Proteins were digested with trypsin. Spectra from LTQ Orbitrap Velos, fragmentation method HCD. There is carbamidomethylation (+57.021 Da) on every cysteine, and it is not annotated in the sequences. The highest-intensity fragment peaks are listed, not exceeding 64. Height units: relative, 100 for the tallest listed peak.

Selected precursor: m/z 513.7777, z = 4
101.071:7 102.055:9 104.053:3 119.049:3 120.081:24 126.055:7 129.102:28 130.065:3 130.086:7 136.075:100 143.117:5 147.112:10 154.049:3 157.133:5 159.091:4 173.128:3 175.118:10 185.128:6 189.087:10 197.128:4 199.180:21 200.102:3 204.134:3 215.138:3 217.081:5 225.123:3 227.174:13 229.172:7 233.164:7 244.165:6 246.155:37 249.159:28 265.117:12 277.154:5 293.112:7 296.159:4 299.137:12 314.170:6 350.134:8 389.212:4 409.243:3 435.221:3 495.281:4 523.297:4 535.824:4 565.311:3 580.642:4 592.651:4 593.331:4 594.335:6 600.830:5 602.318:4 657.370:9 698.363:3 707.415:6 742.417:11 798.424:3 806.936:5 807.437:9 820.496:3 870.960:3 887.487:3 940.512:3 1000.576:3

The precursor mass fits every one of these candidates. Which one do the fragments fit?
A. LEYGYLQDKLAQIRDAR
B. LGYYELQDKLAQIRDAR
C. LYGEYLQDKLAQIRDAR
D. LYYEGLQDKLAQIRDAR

D fits best.

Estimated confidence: 99%
Peak identities:
  175.118 y(1)
  246.155 y(2)
  535.824 y(9)^2+
  593.331 y(10)^2+
  657.370 y(11)^2+
  742.417 y(13)^2+
  495.281 y(13)^3+
  806.936 y(14)^2+
  592.651 y(15)^3+
  277.154 b(2)
  798.424 y(14)-NH3^2+
  249.159 a(2)
  157.133 internal LA-CO
  185.128 internal LA
  200.102 internal AQ
  265.117 internal YE-CO
  293.112 internal YE
  350.134 internal YEG
  101.071 immonium Q
  102.055 immonium E
  136.075 immonium Y
  807.437 y(14)^2+ isotope
Probable co-eluting peptide: IFDSEEILAGYKR (3+), giving y(4) 523.297, y(5) 594.335, y(6) 707.415, y(7) 820.496